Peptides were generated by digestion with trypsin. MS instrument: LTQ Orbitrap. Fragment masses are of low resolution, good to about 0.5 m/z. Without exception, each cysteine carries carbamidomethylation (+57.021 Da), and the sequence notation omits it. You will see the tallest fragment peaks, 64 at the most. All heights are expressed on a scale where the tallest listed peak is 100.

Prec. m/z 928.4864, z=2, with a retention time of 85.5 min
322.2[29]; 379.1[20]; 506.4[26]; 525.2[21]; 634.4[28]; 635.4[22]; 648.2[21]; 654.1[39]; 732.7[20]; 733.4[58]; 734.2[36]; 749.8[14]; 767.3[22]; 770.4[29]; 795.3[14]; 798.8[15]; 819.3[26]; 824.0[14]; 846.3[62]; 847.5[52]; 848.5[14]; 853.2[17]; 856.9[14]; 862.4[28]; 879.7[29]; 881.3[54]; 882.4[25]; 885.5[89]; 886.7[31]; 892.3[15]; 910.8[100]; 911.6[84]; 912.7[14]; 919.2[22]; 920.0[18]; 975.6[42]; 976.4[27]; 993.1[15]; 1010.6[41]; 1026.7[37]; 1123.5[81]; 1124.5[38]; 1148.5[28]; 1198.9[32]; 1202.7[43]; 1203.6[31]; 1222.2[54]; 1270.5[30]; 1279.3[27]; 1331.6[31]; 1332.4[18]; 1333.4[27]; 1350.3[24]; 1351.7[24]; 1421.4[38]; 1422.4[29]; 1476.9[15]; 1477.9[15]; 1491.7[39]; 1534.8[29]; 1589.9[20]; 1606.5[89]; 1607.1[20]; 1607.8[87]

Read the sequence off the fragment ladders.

The precursor has m/z 928.4864 and charge 2+, which gives a neutral mass of 1854.958 Da.

y ions: C-terminus first, starting mass water plus a proton (19.018):
y ion 525.2: +506.2 = a gap of unknown composition
y ion 654.1: +128.9 = E
y ion 767.3: +113.2 = L/I
y ion 881.3: +114.0 = N
y ion 1010.6: +129.3 = E
y ion 1123.5: +112.9 = L/I
y ion 1222.2: +98.7 = V
y ion 1421.4: +199.2 = maybe A + K/Q; order not shown
y ion 1534.8: +113.4 = L/I
Subtracting the last y ion from MH+: 321.2 = a gap of unknown composition

The b-ion series, read from the N-terminus, with a start of 1.007 (one proton):
b ion 322.2: +321.2 = a gap of unknown composition
b ion 506.4: +184.2 = maybe A + L/I, or P + S; order not shown
b ion 634.4: +128.0 = K/Q
b ion 733.4: +99.0 = V
b ion 846.3: +112.9 = L/I
b ion 975.6: +129.3 = E
b ion 1202.7: +227.1 = maybe A + R, or K/Q + V, or L/I + N; order not shown
b ion 1331.6: +128.9 = E
b ion 1491.7: +160.1 = C(+57.02)
b ion 1606.5: +114.8 = D
From the final b ion to the whole peptide (MH+ minus water): 231.5 = maybe A + C(+57.02); order not shown

Given the precursor mass, the b ion at 506.4 and the y ion at 1421.4 break bonds that are 70.8 apart: A

From these steps alone: (321.2 Da)LA(K/Q)VLENLECD(231.5 Da). Each L may be isoleucine.

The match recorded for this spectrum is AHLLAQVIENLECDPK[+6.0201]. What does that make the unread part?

The gap of 321.2 is AHL, calculated 321.180.
The gap of 231.5 is PK[+6.0201], calculated 231.168.
Peptide mass: 1854.961 Da (calculated).

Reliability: 99%
Peak labels: 322.2 (b3), 506.4 (b5), 525.2 (y4), 634.4 (b6), 654.1 (y5), 733.4 (b7), 734.2 (b7 isotope), 767.3 (y6), 846.3 (b8), 881.3 (y7), 882.4 (y7 isotope), 919.2 (precursor-H2O(2+)), 975.6 (b9), 1010.6 (y8), 1123.5 (y9), 1124.5 (y9 isotope), 1202.7 (b11), 1203.6 (b11 isotope), 1222.2 (y10), 1331.6 (b12), 1332.4 (b12 isotope), 1333.4 (y11-NH3), 1421.4 (y12), 1422.4 (y12 isotope), 1491.7 (b13), 1534.8 (y13), 1606.5 (b14)